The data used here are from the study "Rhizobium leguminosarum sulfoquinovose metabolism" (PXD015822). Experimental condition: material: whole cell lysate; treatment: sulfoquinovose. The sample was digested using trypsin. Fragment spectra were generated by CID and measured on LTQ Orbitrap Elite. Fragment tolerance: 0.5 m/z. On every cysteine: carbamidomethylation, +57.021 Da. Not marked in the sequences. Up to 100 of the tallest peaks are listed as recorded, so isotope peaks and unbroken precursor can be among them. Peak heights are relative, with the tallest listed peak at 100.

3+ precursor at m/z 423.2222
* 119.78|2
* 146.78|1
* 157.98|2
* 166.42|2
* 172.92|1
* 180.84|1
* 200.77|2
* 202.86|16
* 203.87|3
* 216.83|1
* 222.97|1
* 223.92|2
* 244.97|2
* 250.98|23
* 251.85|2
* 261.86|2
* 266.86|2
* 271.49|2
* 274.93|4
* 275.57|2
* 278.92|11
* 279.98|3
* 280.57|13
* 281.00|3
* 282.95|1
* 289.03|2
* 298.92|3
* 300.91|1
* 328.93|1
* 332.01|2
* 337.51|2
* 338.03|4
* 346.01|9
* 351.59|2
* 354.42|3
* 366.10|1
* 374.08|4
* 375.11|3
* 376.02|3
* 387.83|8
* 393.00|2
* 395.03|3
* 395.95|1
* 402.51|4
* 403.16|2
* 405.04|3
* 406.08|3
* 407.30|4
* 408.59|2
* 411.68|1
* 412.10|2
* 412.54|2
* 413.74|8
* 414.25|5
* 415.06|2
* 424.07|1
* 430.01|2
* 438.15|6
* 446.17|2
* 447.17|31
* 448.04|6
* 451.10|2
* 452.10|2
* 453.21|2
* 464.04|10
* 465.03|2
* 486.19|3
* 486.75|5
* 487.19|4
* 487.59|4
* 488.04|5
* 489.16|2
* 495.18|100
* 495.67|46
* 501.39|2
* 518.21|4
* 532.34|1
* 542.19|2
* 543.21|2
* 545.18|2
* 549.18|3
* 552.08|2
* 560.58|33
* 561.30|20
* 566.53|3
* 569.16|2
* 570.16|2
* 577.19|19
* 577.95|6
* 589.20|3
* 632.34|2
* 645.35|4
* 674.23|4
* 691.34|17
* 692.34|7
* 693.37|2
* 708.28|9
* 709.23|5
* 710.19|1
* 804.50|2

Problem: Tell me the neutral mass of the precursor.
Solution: In daltons, 1266.645, from (m/z − 1.00728) × 3.

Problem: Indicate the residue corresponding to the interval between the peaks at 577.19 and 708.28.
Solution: The two peaks differ by 131.09; this matches methionine (M), residue mass 131.04.

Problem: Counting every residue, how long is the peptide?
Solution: It has 11 residues.

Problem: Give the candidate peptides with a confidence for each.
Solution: {"FMNAIMLDGKK": "99%"}

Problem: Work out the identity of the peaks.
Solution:
mz,ion
495.18,y9++
560.58,y10++
447.17,y4+
250.98,a2+
577.19,b5+
691.34,y6+
280.57,y5++
278.92,b2+
464.04,b4+
346.01,y6++ or b6-H2O++
708.28,b6+
692.34,y6+ isotope
448.04,y4+ isotope
438.15,y8++
709.23,b6+ isotope
376.02,b3-NH3+
465.03,b4+ isotope